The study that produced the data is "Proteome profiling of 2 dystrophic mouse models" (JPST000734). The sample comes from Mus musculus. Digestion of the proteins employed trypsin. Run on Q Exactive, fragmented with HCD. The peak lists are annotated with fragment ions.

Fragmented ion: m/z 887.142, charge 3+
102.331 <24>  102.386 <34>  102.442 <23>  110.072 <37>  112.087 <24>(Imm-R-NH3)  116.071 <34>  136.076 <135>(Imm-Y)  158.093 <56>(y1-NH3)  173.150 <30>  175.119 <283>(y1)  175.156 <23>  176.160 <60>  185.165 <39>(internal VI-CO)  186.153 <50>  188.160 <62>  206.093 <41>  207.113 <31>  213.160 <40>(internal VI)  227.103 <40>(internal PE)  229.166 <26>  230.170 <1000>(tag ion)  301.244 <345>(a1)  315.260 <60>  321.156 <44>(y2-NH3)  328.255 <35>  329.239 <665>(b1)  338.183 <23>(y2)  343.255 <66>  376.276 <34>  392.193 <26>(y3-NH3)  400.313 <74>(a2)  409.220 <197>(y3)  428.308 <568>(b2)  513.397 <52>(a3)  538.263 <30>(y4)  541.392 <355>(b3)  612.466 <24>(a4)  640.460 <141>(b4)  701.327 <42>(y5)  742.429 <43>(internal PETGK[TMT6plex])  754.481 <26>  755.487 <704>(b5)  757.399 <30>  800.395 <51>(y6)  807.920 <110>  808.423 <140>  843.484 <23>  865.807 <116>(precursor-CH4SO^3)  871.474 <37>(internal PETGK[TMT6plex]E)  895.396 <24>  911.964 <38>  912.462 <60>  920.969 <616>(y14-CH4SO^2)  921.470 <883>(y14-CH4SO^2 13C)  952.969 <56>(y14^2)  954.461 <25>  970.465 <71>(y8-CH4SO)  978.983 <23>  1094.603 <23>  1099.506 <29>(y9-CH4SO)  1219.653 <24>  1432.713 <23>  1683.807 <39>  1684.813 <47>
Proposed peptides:
1) [TMT6plex]-VVIVDPETGK[TMT6plex]EM[Oxidation]SVYEAYR 0.99
Molecular formula: C113[13C]8H193N25[15N]2O37S
Intensity explained: 84%
Bond coverage: 11 of 18
Organism: Mus musculus
Precursor neutral mass: 2658.404 Da
Residues the ladder does not order: P6-S13